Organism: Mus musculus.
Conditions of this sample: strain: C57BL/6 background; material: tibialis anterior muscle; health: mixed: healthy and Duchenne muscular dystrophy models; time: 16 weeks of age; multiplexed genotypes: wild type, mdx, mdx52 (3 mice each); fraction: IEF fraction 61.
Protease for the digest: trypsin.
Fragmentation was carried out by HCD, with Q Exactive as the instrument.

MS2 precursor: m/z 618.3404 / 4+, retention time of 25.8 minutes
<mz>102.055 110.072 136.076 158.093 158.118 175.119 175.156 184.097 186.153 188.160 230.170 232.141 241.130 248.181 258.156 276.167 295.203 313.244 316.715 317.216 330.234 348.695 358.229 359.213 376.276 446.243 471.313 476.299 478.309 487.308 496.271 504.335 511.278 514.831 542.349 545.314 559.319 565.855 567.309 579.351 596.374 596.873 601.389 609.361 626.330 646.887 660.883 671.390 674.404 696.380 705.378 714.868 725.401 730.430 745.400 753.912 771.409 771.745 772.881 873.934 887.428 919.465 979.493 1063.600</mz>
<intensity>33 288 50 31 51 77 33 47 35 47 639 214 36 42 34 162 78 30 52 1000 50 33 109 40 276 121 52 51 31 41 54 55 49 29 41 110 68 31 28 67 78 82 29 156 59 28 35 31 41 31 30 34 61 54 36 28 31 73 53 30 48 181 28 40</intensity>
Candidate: (tmt)-QLAEK(tmt)EYEGSEDTRK(tmt) 99%
Calculated mass: 2469.3320 Da | Precursor mass error: +0.2 ppm | Share of listed intensity explained: 49% | Cleavages seen: 11 of 14 | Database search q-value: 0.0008 | Protein match: Angiomotin (Amot, Q8VHG2) | Measured neutral mass: 2469.332 Da
Explained peaks: 102.055 immonium E; 136.076 immonium Y; 230.170 whole tag; 317.216 y3 2+; 330.234 a1; 358.229 b1; 376.276 y1; 471.313 b2; 511.278 y7 2+; 514.831 b5 2+; 542.349 b3; 579.351 b6 2+; 660.883 b7 2+; 671.390 b4; 725.401 b8 2+; 745.400 b9-NH3 2+; 753.912 b9 2+; 919.465 b12 2+